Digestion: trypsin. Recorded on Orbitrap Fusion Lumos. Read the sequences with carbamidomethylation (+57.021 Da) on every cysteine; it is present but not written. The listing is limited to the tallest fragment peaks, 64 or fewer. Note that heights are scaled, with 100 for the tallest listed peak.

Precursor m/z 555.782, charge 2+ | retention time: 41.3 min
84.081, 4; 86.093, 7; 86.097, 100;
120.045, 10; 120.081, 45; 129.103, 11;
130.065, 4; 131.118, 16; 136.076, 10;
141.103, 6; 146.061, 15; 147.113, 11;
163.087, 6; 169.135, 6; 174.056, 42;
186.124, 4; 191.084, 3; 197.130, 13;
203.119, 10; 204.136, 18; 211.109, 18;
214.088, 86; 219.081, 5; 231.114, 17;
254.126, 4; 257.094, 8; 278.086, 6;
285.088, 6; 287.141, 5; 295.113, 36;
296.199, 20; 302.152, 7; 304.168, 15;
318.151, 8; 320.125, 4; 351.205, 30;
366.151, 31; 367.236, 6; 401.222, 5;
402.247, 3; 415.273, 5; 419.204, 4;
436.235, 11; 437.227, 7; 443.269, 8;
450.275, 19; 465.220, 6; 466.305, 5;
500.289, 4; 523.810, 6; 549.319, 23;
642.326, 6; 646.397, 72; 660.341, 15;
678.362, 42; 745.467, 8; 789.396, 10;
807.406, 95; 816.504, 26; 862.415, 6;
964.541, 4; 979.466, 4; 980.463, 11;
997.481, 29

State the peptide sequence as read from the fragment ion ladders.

The precursor sits at m/z 555.782 with charge 2+, so the neutral mass is 1109.549 Da.

y-ion series, C-terminus onward, starting at 19.018 (water plus a proton):
y? 436.235: +417.217 = a gap, left open
y? 549.319: +113.084 = L/I
y? 678.362: +129.043 = E
y? 807.406: +129.044 = E
y? 997.481: +190.075 = W(+3.99)
Step from the final y ion to the whole peptide (MH+): 113.08 = L/I

Together the steps give LW[Trp->Kynurenin]EEL[417.217], with each open stretch written as its mass. I and L are not distinguished.

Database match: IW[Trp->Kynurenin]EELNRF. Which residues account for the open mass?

NRF accounts for the 417.217 gap (calc. 417.212).
Calculated mass 1109.551 Da; observed 1109.549 Da.

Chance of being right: 90%
Fragment assignments: [(436.235, "y3"), (549.319, "y4"), (678.362, "y5"), (807.406, "y6"), (997.481, "y7"), (304.168, "b2"), (419.204, "y3-17"), (789.396, "y6-18"), (979.466, "y7-18"), (980.463, "y7-17"), (86.097, "Imm-L/I"), (120.081, "Imm-F")]